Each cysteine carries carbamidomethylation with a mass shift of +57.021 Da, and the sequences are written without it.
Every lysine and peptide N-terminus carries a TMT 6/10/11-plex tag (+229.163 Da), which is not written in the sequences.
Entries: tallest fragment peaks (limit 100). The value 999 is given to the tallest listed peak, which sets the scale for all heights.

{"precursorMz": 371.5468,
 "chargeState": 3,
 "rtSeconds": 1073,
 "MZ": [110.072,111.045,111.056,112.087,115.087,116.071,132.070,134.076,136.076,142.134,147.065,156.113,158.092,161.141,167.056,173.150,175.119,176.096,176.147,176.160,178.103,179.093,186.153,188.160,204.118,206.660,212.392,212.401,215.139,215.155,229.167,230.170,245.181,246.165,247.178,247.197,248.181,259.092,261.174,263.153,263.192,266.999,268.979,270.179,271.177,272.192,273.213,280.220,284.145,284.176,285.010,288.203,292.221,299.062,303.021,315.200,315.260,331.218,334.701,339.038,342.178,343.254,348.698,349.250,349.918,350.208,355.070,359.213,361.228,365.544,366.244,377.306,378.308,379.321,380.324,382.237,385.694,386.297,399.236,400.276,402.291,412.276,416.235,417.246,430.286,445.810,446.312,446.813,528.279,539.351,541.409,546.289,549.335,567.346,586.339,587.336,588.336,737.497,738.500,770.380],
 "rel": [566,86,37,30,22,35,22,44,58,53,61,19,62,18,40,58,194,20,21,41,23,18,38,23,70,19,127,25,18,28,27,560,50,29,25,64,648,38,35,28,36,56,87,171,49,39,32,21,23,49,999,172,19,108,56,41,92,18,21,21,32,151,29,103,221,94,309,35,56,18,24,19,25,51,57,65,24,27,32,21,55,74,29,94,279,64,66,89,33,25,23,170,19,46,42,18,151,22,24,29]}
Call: ISHEELR (0.99)
Precursor mass error: -0.3 ppm
Explained intensity: 35%
Bonds covered: 6 of 6
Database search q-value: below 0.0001
Protein match: Probable phosphoketolase (Synpcc7942_2080, Q31LF9)
Peak assignments: 110.072 is imm(H); 112.087 is imm(R-NH3); 158.092 is y1-NH3; 175.119 is y1; 230.170 is whole tag; 271.177 is y2-NH3; 284.176 is b3²⁺; 288.203 is y2; 315.260 is a1; 342.178 is y5²⁺; 343.254 is b1; 348.698 is b4²⁺; 365.544 is precursor-H2O³⁺; 385.694 is y6²⁺; 399.236 is y3-H2O; 402.291 is a2; 412.276 is b2-H2O; 417.246 is y3; 430.286 is b2; 528.279 is y4-H2O; 539.351 is a3; 546.289 is y4; 549.335 is b3-H2O; 567.346 is b3; 770.380 is y6

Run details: Biological source: Synechococcus elongatus PCC 7942 = FACHB-805. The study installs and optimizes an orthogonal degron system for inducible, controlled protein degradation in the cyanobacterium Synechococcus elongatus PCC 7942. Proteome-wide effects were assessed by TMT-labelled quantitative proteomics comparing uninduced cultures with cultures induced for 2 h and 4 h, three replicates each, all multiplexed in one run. Enzyme: trypsin.